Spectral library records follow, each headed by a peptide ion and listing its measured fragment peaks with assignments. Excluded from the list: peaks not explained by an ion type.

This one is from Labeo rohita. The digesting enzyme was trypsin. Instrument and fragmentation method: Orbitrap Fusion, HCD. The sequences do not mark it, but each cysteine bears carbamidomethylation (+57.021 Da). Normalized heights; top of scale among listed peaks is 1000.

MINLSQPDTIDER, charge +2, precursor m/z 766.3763
> 101.07(114) [imm. Q]
> 104.05(60) [imm. M]
> 173.13(59) [int. LS-28]
> 175.12(132) [y1]
> 198.12(84) [int. QP-28]
> 200.14(173) [int. IN-28]
> 201.12(106) [int. LS]
> 213.09(89) [int. PD]
> 216.10(54) [int. SQ]
> 217.14(432) [a2]
> 226.12(84) [int. QP]
> 228.13(239) [int. IN]
> 245.13(190) [b2]
> 287.13(61) [y2-17]
> 304.16(314) [y2]
> 359.17(526) [b3]
> 444.26(80) [a4]
> 472.26(88) [b4]
> 559.29(52) [b5]
> 633.32(151) [y5]
> 845.39(1000) [y7]
> 956.43(99) [y8-17]
> 973.45(181) [y8]
> 1043.46(58) [y9-17]
> 1060.48(640) [y9]
> 1173.56(156) [y10]
> 1287.60(217) [y11]
Match confidence: very strong